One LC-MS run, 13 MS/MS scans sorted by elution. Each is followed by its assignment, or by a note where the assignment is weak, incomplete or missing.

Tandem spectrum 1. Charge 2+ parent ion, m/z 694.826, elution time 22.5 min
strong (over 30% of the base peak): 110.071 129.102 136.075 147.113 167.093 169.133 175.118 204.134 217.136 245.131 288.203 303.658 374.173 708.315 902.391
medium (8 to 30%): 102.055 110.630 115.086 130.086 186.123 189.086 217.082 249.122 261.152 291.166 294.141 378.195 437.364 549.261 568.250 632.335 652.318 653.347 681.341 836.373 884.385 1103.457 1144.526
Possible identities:
#1 LMELH[Carbamidomethyl]GEGSSSGK | 75%
Identified fragments: imm. E 102.055 | imm. H 110.071 | y1-H2O 129.102 | y1-NH3 130.086 | y1 147.113 | y2-H2O 186.123 | y2 204.134 | a2 217.136 | b2 245.131 | y3 291.166 | b3 374.173 | y4 378.195 | MELH[Carbamidomethyl] internal 568.250 | a5 653.347 | b5 681.341 | y8 708.315 | y9-H2O 884.385 | y9 902.391 | y11 1144.526

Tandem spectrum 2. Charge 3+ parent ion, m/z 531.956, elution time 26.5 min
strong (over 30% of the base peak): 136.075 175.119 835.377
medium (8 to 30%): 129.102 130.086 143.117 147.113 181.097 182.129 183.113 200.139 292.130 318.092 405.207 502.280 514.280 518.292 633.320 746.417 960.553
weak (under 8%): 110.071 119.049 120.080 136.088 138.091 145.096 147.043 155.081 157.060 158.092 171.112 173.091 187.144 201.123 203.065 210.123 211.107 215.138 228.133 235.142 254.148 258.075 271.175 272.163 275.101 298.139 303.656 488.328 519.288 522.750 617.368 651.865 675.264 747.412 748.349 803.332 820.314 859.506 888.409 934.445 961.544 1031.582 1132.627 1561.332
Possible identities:
#1 YQAVTATLEEK[Carbamidomethyl]RK | 75%
Identified fragments: y1-H2O 129.102 | y1-NH3 130.086 | imm. Y 136.075 | y1 147.113 | b2-NH3 275.101 | b2 292.130 | y3 488.328 | y4 617.368 | y11^2+ 651.865 | y5 746.417 | y6 859.506 | y7 960.553 | y8 1031.582 | y9 1132.627

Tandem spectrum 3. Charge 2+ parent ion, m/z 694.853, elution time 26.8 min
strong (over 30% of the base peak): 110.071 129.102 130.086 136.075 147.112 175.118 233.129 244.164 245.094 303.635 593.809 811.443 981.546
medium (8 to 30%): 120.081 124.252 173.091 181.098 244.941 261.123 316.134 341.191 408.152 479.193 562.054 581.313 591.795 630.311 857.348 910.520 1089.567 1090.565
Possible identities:
#1 YPM[Oxidation]AVGLNK[Carboxymethyl]GHK | 70%
Identified fragments: imm. H 110.071 | y1-H2O 129.102 | y1-NH3 130.086 | imm. Y 136.075 | y1 147.112 | a2 233.129 | PM[Oxidation] internal 245.094 | b2 261.123 | PM[Oxidation]A internal 316.134 | y3 341.191 | b3 408.152 | b4 479.193 | y7 811.443 | y8 910.520 | y9 981.546

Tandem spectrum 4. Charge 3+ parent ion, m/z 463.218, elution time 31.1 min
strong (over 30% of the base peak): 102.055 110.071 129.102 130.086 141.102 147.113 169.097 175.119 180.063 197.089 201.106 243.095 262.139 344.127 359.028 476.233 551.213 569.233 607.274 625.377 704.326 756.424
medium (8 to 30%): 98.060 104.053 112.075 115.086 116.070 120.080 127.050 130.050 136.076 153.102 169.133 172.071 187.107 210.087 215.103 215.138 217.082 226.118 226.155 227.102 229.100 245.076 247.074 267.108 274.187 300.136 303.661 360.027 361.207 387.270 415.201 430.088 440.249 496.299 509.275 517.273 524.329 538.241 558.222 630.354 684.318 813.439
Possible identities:
#1 PKVDDEPMDVDK | 99%
PTMs: none
Elemental formula: C58H94N14O23S
Backbone bonds with an ion: 8 of 11
Source protein: Protein Red (IK, Q13123)
Order taken from the database: P1-K2, V3-D4, D5-E6
Identified fragments: imm. E 102.055 | imm. M 104.053 | y1-H2O 129.102 | y1-NH3 130.086 | y1 147.113 | b2 226.155 | y2 262.139 | PMD internal 344.127 | y3 361.207 | b4 440.249 | y4 476.233 | PMDVD internal 558.222 | y5 607.274 | b6 684.318 | y6 704.326

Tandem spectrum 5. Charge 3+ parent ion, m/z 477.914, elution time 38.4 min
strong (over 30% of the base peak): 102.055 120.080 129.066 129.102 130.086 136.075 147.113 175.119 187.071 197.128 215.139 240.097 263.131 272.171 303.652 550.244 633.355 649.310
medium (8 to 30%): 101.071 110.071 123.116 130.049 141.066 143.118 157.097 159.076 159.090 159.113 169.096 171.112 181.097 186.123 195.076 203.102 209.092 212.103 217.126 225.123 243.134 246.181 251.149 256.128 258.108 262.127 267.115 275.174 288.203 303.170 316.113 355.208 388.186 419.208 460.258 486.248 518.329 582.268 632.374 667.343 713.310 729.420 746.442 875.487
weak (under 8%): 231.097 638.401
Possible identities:
#1 EQLGEEIDSK[Carbamidomethyl]VK | 75%
Identified fragments: imm. Q 101.071 | a1 102.055 | y1-H2O 129.102 | y1-NH3 130.086 | y1 147.113 | b2-H2O 240.097 | y2 246.181 | b2 258.108 | GEE internal 316.113 | y4 518.329 | y5 633.355 | y6-NH3 729.420 | y6 746.442 | y7 875.487

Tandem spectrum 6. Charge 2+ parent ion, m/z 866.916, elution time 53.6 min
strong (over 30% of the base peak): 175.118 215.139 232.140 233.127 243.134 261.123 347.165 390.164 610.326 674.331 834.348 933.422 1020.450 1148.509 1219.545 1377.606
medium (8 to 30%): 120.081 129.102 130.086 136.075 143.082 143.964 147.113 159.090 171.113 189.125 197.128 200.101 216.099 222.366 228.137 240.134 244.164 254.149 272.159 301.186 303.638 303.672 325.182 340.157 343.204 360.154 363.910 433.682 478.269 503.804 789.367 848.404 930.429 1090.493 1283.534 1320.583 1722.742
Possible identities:
#1 EILGTAQSVGC[Carbamidomethyl]NVD[Carbamidomethyl]GR | 35%
Identified fragments: LG internal 171.113 | y1 175.118 | AQ internal 200.101 | a2 215.139 | QS internal 216.099 | y2 232.140 | b2 243.134 | LGT-H2O internal 254.149 | LGT internal 272.159 | y7 834.348 | y8 933.422 | y9 1020.450 | y10 1148.509 | y11 1219.545 | y12 1320.583 | y13 1377.606

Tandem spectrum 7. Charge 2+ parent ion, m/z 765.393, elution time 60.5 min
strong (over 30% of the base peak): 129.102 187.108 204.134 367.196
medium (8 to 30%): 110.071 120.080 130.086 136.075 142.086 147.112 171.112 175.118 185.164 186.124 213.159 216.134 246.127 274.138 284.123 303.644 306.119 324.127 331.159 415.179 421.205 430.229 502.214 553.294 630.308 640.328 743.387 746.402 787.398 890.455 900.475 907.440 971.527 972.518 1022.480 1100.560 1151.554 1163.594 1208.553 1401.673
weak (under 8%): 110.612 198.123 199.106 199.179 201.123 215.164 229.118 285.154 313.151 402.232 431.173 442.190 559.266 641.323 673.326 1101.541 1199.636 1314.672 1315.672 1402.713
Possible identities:
#1 KSDVEAIFSK[Carboxymethyl]YGK | 75%
Identified fragments: imm. F 120.080 | y1-H2O 129.102 | y1-NH3 130.086 | imm. Y 136.075 | y1 147.112 | y2-H2O 186.124 | y2-NH3 187.108 | b2-H2O 198.123 | b2-NH3 199.106 | VE-CO internal 201.123 | y2 204.134 | b2 216.134 | VE internal 229.118 | SK[Carboxymethyl] internal 274.138 | b3-H2O 313.151 | b3 331.159 | y3 367.196 | a4 402.232 | DVEA internal 415.179 | FSK[Carboxymethyl] internal 421.205 | b4 430.229 | SDVE internal 431.173 | y4 553.294 | b5 559.266 | b6 630.308 | y5 640.328 | b7 743.387 | y6 787.398 | b8 890.455 | y7 900.475 | y8 971.527 | y9 1100.560 | b10 1163.594 | y10 1199.636 | y11 1314.672 | y11 isotope 1315.672 | y12 1401.673

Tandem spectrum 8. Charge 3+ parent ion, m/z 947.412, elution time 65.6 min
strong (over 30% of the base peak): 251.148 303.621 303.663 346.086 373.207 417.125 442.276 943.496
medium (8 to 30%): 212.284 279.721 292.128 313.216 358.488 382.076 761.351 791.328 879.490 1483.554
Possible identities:
#1 DDDAYKTEDSDDIHFEPVVQM[Oxidation]PEK as its M+1 isotope | 60%
Identified fragments: IH internal 251.148 | b3 346.086 | y3 373.207 | b4 417.125 | b7-H2O 791.328 | y8-CH4SO 879.490 | y8 943.496 | b13 1483.554

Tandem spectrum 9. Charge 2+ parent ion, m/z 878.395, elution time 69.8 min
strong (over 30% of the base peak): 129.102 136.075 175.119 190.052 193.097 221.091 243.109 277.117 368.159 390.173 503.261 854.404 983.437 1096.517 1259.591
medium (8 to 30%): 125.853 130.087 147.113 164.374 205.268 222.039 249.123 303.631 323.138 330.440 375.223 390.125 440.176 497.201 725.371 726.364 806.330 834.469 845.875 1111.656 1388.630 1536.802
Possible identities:
#1 GYFEYIEENK[Carboxymethyl]YSR | 70%
Identified fragments: imm. Y 136.075 | y1 175.119 | a2 193.097 | b2 221.091 | FE-CO internal 249.123 | FE internal 277.117 | b3 368.159 | b4 497.201 | y6 854.404 | y7 983.437 | y8 1096.517 | y9 1259.591 | y10 1388.630

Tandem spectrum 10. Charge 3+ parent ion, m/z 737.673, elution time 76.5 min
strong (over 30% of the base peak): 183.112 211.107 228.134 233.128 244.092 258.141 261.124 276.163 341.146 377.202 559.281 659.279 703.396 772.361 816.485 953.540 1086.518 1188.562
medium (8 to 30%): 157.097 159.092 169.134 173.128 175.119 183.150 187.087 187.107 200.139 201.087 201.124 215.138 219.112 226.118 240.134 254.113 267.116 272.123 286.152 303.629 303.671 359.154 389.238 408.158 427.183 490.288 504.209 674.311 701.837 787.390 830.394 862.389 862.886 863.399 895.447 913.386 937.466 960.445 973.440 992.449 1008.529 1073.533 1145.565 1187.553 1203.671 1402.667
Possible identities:
#1 INPYM[Oxidation]SSPC[Carbamidomethyl]HIEM[Dioxidation]ILTEK | 40%
Identified fragments: a2 200.139 | b2-NH3 211.107 | b2 228.134 | SSP-H2O internal 254.113 | y2-H2O 258.141 | SSP internal 272.123 | y3 377.202 | PYM[Oxidation] internal 408.158 | y4 490.288 | y11^2+ 701.837 | y14-CH4SO^2+ 830.394 | y14^2+ 862.389 | y14^2+ isotope 862.886 | y7 895.447 | y16-CH4SO^2+ 960.445 | y16^2+ 992.449 | y8 1008.529 | y11 1402.667

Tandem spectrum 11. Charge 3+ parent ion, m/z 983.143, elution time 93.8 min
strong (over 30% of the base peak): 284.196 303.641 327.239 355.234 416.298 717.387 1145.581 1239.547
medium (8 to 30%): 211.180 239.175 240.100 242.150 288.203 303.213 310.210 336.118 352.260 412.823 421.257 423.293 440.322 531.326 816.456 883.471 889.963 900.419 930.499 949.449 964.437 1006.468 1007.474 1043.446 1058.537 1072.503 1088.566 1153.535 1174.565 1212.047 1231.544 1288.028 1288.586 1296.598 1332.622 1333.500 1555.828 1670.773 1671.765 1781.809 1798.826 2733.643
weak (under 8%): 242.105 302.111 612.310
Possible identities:
#1 GLLALGDYMNVQCHACIGGTNVGEDIRK | 90%
PTMs: none
Elemental formula: C124H203N37O40S3
Backbone bonds with an ion: 12 of 27
Source protein: Eukaryotic initiation factor 4A-III (EIF4A3, P38919)
Order taken from the database: G1-L3, L5-G6, D7-M9, N10-I17, G19-T20, G23-E24, R27-K28
Identified fragments: ALG internal 242.150 | b3 284.196 | y2 303.213 | a4 327.239 | GDY internal 336.118 | b4 355.234 | y3 416.298 | y4 531.326 | y6 717.387 | y7 816.456 | y8 930.499 | y19^2+ 1007.474 | y10 1088.566 | y11 1145.581 | y22^2+ 1212.047 | y23-H2O^2+ 1231.544 | y24-NH3^2+ 1288.586 | y25^2+ 1332.622

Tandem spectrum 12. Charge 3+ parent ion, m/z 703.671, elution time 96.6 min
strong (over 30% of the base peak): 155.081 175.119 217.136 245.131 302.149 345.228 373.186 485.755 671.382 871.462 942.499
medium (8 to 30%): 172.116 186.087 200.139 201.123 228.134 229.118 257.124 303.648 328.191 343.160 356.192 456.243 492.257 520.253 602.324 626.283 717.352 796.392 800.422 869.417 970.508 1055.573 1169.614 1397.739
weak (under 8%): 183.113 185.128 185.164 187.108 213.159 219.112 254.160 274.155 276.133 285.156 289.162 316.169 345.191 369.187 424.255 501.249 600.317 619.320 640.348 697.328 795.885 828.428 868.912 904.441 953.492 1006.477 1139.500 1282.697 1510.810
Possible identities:
#1 PGFAFVEFEDPRDAADAVR | 99%
PTMs: none
Elemental formula: C95H137N25O30
Backbone bonds with an ion: 11 of 18
Source protein: Serine/arginine-rich splicing factor 3 (SRSF3, P84103)
Order taken from the database: E7-D10, P11-R12, A14-D16, A17-V18
Identified fragments: b2 155.081 | y1 175.119 | a3 274.155 | GFA internal 276.133 | b3 302.149 | a4 345.191 | y3 345.228 | DPR internal 369.187 | b4 373.186 | y9^2+ 485.755 | a5 492.257 | b5 520.253 | y6 602.324 | b6 619.320 | PRDAAD internal 626.283 | y7 717.352 | y15^2+ 868.912 | y15^2+ isotope 869.417 | y9 970.508 | y18^2+ 1006.477 | b10 1139.500

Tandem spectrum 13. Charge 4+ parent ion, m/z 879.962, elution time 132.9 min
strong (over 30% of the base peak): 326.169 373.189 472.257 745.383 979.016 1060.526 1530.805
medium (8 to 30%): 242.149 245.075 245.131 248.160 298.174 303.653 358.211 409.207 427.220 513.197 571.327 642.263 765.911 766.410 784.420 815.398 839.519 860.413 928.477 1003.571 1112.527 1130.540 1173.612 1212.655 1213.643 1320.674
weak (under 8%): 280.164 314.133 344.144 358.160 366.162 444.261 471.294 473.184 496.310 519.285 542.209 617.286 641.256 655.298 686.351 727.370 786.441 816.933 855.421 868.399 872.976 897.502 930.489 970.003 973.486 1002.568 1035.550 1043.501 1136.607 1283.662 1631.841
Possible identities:
#1 MIQVVDEIDSITTLPDLTPLFISIDPERDTK as its M+2 isotope | 99%
PTMs: none
Elemental formula: C156H256N36O53S
Backbone bonds with an ion: 24 of 30
Source protein: Protein SCO1 homolog, mitochondrial (SCO1, O75880)
Order taken from the database: M1-I2, P19-L20, P26-E27, R28-D29, T30-K31
Identified fragments: IQ internal 242.149 | DE internal 245.075 | b2 245.131 | y2 248.160 | LPD internal 326.169 | VDE internal 344.144 | DEI internal 358.160 | PLF internal 358.211 | b3 373.189 | TLPD internal 427.220 | a4 444.261 | PLFI internal 471.294 | b4 472.257 | DEID internal 473.184 | y4 519.285 | b5 571.327 | b6 686.351 | y6-H2O 727.370 | y6 745.383 | y13^2+ 765.911 | y13^2+ isotope 766.410 | b7 815.398 | y7 860.413 | y15^2+ 872.976 | b8 928.477 | y16^2+ 930.489 | y17-H2O^2+ 970.003 | y8 973.486 | y17^2+ 979.016 | y18^2+ 1035.550 | b9 1043.501 | y9 1060.526 | b10-H2O 1112.527 | b10 1130.540 | y20^2+ 1136.607 | y10 1173.612 | y11 1320.674 | y13 1530.805 | y14 1631.841

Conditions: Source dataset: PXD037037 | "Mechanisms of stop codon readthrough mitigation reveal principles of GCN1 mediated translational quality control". The study covers Caenorhabditis elegans and Homo sapiens. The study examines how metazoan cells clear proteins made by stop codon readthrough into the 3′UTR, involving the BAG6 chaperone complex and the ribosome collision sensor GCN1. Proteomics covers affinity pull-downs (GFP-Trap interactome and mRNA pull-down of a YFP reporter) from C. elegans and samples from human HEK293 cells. Proteins were digested with trypsin. Recorded with HCD fragmentation (instrument: Q Exactive HF).